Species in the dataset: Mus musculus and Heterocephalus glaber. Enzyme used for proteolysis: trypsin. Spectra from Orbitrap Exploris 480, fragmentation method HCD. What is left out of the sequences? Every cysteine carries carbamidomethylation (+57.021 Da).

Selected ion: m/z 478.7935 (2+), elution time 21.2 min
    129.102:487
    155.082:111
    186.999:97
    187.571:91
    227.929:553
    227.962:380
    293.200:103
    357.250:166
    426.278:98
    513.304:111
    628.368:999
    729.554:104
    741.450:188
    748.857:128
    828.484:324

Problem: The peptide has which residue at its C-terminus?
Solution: Residue: lysine (K).

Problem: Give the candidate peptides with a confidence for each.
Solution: KSIPSSPLK
Certainty: 99%
Also possible: nothing close

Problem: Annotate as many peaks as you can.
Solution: 628.368 -> y6+; 129.102 -> y1-H2O+; 828.484 -> y8+; 741.450 -> y7+; 357.250 -> y3+; 513.304 -> b5+

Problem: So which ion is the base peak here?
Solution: That peak, m/z 628.368, is y6+: the last 6 residues (PSSPLK), charge 1+.

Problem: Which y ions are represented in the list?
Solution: y3, y6, y7 and y8.

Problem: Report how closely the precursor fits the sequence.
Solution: Theoretical m/z 478.7924; mass error +2.3 ppm.

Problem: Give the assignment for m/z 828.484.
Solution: You are looking at y8+ at m/z 828.484, which corresponds to the last 8 residues (SIPSSPLK), charge 1+.